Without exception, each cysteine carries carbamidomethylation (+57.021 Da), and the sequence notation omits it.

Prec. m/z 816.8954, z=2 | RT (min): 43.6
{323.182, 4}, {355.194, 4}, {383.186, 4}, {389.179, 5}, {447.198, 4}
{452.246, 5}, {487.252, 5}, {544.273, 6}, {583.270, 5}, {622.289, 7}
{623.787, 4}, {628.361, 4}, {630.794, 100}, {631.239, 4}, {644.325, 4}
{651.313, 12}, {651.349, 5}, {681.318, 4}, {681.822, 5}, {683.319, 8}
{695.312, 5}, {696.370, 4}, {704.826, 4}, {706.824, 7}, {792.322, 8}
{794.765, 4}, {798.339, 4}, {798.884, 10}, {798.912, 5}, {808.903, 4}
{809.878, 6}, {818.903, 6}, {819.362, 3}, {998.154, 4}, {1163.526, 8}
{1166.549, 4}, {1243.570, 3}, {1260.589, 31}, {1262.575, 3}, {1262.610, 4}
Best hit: ALSTPPNTAELMEMK
ID confidence: 90%
Modified residues: none
Chemical formula: C69H117N17O24S2
Calculated monoisotopic mass: 1631.7899 Da
Error: -8.3 ppm
Intensity explained: 54%
Backbone bonds with an ion: 4 of 14
Measured neutral mass: 1631.776 Da
Order taken from the database: A1-S3, P6-E10, L11-K15
Matched peaks:
630.794,y11++
1260.589,y11
651.313,y5
1163.526,y10
389.179,y3-H2O
681.822,y12++ 13C
452.246,b5-H2O
355.194,b4-H2O
681.318,y12++
383.186,internal-STPP

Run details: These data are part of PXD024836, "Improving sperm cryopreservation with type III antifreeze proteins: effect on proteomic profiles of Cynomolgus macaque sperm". Sample details: organism: Macaca fascicularis; material: sperm. Proteins were cut into peptides with trypsin. MS/MS acquired on timsTOF Pro.